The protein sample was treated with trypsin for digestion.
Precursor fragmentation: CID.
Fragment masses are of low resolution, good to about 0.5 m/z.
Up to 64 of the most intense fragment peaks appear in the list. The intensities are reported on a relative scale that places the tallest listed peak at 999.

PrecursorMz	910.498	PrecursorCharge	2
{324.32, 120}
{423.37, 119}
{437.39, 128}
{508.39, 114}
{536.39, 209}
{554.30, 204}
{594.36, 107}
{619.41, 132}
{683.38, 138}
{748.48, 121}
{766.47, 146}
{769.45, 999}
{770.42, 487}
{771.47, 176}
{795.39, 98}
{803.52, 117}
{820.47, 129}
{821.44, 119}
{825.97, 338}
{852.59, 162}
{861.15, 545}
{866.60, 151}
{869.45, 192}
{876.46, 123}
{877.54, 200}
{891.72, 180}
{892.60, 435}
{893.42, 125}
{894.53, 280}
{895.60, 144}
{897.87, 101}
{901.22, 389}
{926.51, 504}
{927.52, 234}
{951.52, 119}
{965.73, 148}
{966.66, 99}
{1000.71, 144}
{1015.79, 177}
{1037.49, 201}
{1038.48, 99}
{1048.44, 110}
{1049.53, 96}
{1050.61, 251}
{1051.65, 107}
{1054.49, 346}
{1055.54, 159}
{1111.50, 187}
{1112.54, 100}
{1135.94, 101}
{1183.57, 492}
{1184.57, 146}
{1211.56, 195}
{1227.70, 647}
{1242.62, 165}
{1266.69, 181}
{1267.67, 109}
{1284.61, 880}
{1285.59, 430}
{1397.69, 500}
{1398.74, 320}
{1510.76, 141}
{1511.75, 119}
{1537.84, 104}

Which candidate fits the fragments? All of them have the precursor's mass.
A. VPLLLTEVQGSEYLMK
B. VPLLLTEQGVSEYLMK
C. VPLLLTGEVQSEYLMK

B
Match counts for b and y ions: 14 for A, 18 for B and 12 for C.

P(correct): 99%
What each peak is:
ion	m/z
b4	423.37
a5	508.39
b5	536.39
y4	554.30
b6-H2O	619.41
y5	683.38
b7-H2O	748.48
b7	766.47
y6	770.42
y6 iso1	771.47
y15^2	861.15
y7	869.45
b8-H2O	876.46
b8-NH3	877.54
b8	894.53
b8 iso1	895.60
precursor-H2O^2	901.22
y8	926.51
y8 iso1	927.52
b9	951.52
y9-NH3	1037.49
y9-NH3 iso1	1038.48
b10	1050.61
b10 iso1	1051.65
y9	1054.49
y9 iso1	1055.54
y10	1183.57
y10 iso1	1184.57
b12	1266.69
b12 iso1	1267.67
y11	1284.61
y11 iso1	1285.59
y12	1397.69
y12 iso1	1398.74
y13	1510.76
y13 iso1	1511.75